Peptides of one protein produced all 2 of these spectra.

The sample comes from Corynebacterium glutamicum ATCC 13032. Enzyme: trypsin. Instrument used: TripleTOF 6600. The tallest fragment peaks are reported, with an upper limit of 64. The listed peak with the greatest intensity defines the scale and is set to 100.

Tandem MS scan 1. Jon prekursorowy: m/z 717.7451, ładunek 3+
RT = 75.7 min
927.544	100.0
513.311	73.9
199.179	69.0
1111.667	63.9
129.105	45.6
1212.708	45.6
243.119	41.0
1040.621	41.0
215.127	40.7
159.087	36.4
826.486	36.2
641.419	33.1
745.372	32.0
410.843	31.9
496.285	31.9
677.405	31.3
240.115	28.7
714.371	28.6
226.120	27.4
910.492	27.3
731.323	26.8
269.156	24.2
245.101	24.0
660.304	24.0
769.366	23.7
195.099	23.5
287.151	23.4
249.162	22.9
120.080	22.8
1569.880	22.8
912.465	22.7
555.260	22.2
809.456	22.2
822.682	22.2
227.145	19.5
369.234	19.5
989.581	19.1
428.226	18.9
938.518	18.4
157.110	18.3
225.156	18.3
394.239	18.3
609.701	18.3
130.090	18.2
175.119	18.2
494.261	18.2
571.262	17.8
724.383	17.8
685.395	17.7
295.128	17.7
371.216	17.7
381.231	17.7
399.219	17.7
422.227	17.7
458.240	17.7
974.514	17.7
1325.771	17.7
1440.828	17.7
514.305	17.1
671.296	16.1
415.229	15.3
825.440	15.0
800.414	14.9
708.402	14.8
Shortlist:
1. LINGAIEDLTAITGQKPQLR, high
Fragment ions:
| m/z | ion |
|---|---|
| 175.119 | y1 |
| 513.311 | y4 |
| 641.419 | y5 |
| 826.486 | y7 |
| 927.544 | y8 |
| 1040.621 | y9 |
| 1111.667 | y10 |
| 1212.708 | y11 |
| 1325.771 | y12 |
| 1440.828 | y13 |
| 1569.880 | y14 |
| 157.110 | y1-H2O |
| 496.285 | y4-NH3 |
| 809.456 | y7-NH3 |
| 199.179 | a2 |
| 415.229 | int. TGQK |

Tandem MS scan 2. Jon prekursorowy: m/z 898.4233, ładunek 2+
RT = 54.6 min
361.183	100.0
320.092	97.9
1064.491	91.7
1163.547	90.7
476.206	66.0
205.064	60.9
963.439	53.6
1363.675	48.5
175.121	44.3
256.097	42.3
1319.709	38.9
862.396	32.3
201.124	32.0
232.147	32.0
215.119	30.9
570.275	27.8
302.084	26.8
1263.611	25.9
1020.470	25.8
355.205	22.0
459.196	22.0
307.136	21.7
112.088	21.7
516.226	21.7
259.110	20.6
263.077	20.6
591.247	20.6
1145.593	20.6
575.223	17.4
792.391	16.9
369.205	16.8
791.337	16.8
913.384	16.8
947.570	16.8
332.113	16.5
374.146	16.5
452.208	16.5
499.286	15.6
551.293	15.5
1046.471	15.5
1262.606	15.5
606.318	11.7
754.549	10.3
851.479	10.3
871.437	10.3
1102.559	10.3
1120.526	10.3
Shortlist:
1. GM(+15.99)DITVVTTAVTDDEGR, high
Fragment ions:
| m/z | ion |
|---|---|
| 175.121 | y1 |
| 361.183 | y3 |
| 476.206 | y4 |
| 591.247 | y5 |
| 862.396 | y8 |
| 963.439 | y9 |
| 1064.491 | y10 |
| 1163.547 | y11 |
| 1262.606 | y12 |
| 1363.675 | y13 |
| 205.064 | b2 |
| 320.092 | b3 |
| 1046.471 | y10-H2O |
| 302.084 | b3-H2O |
| 201.124 | int. TV |
| 112.088 | immonium R-NH3 |

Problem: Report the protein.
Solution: Large ribosomal subunit protein uL5 (rplE, Q8NSZ2).

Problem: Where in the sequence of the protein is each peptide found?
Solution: LINGAIEDLTAITGQKPQLR (54-73), GMDITVVTTAVTDDEGR (156-172).

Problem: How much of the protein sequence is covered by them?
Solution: Covered: 37 of 191 residues = 19%.